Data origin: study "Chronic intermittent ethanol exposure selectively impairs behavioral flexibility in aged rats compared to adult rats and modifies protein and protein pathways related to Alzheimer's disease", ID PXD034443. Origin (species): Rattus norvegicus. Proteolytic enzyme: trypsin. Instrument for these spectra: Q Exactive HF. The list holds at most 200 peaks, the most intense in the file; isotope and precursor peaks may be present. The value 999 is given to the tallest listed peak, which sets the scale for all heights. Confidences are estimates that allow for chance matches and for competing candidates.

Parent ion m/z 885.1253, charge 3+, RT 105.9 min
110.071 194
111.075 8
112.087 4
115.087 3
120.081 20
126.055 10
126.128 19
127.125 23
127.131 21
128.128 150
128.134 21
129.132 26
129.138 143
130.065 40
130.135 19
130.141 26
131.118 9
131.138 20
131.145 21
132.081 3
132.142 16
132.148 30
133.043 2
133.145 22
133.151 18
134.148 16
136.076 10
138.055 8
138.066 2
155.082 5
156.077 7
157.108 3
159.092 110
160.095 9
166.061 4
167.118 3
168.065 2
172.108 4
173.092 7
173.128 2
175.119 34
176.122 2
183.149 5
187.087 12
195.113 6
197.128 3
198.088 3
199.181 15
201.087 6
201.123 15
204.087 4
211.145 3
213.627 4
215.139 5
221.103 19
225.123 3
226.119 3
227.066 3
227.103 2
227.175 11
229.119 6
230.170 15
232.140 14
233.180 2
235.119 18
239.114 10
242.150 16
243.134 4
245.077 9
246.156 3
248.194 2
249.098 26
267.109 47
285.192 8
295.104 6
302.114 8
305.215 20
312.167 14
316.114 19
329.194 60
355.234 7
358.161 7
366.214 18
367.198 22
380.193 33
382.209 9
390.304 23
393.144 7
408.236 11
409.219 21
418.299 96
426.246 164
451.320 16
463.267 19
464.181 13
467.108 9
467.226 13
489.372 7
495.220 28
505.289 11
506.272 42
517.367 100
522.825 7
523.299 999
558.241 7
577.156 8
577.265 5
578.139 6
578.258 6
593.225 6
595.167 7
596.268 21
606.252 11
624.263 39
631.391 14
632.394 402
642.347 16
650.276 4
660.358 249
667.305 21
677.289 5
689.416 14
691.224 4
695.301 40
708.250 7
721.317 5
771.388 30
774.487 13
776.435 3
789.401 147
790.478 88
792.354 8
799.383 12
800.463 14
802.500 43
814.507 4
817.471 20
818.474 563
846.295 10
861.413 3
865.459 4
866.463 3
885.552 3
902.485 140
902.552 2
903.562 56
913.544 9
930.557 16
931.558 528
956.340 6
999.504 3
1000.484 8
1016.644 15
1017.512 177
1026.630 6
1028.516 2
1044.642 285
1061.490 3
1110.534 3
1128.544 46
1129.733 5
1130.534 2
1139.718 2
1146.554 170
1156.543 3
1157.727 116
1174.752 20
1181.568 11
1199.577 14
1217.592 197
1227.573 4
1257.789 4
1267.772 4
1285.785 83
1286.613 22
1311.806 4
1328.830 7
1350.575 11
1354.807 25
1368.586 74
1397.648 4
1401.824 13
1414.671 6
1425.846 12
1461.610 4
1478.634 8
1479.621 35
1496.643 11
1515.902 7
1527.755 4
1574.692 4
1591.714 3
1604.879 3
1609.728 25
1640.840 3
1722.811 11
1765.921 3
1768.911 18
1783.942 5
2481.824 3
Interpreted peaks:
* 175.119 = y1
* 232.140 = y2
* 329.194 = y3
* 426.246 = y4
* 213.627 = y4²⁺
* 523.299 = y5
* 660.358 = y6
* 789.401 = y7
* 902.485 = y8
* 1017.512 = y9
* 1146.554 = y10
* 1217.592 = y11
* 1368.586 = y12
* 1496.643 = y13
* 1609.728 = y14
* 1722.811 = y15
* 418.299 = b1
* 517.367 = b2
* 632.394 = b3
* 818.474 = b4
* 931.558 = b5
* 1044.642 = b6
* 1157.727 = b7
* 1285.785 = b8
* 157.108 = y1-H2O
* 312.167 = y3-NH3
* 408.236 = y4-H2O
* 409.219 = y4-NH3
* 506.272 = y5-NH3
* 771.388 = y7-H2O
* 999.504 = y9-H2O
* 1000.484 = y9-NH3
* 1128.544 = y10-H2O
* 1199.577 = y11-H2O
* 1350.575 = y12-H2O
* 1478.634 = y13-H2O
* 1479.621 = y13-NH3
* 1591.714 = y14-H2O
* 800.463 = b4-H2O
* 913.544 = b5-H2O
* 1026.630 = b6-H2O
* 1139.718 = b7-H2O
* 1267.772 = b8-H2O
* 390.304 = a1
* 489.372 = a2
* 790.478 = a4
* 903.562 = a5
* 1016.644 = a6
* 1129.733 = a7
* 1257.789 = a8
* 155.082 = int PG
* 167.118 = int PP-CO
* 173.092 = int AE-CO
* 195.113 = int PP
* 199.181 = int II-CO
* 201.087 = int AE
* 201.123 = int DI-CO
* 215.139 = int IE-CO
* 225.123 = int IE-H2O
* 227.066 = int ED-H2O
* 227.175 = int II
* 229.119 = int DI
* 235.119 = int HP
* 239.114 = int EH-CO
* 242.150 = int LQ
* 243.134 = int IE
* 245.077 = int ED
* 249.098 = int EH-H2O
* 267.109 = int EH
* 302.114 = int DW
* 316.114 = int AED
* 355.234 = int ILQ
* 358.161 = int EDI
* 380.193 = int IEH
* 393.144 = int LQC[+47.9847]
* 464.181 = int LQC[+47.9847]A
* 467.108 = int C[+47.9847]AED
* 495.220 = int DIEH
* 110.071 = immonium H
* 112.087 = immonium R-NH3
* 159.092 = immonium W
* 305.215 = cleaved tag
* 126.128 = tag reporter
* 127.125 = tag reporter
* 127.131 = tag reporter
* 128.128 = tag reporter
* 128.134 = tag reporter
* 129.132 = tag reporter
* 129.138 = tag reporter
* 130.135 = tag reporter
* 130.141 = tag reporter
* 131.138 = tag reporter
* 131.145 = tag reporter
* 132.142 = tag reporter
* 132.148 = tag reporter
* 133.145 = tag reporter
* 133.151 = tag reporter
* 134.148 = tag reporter
* 111.075 = immonium H M+1
* 160.095 = immonium W M+1
* 176.122 = y1 M+1
Matches:
1) [+304.2071]-LVDWIILQC[+47.9847]AEDIEHPPPGR (confidence 0.90)
Modifications: a TMTpro tag on the N-terminus and trioxidation on C9
Error: -0.1 ppm
Intensity explained: 87%
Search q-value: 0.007
Protein match: Transgelin-3 (Tagln3, P37805)
Measured neutral mass: 2652.354 Da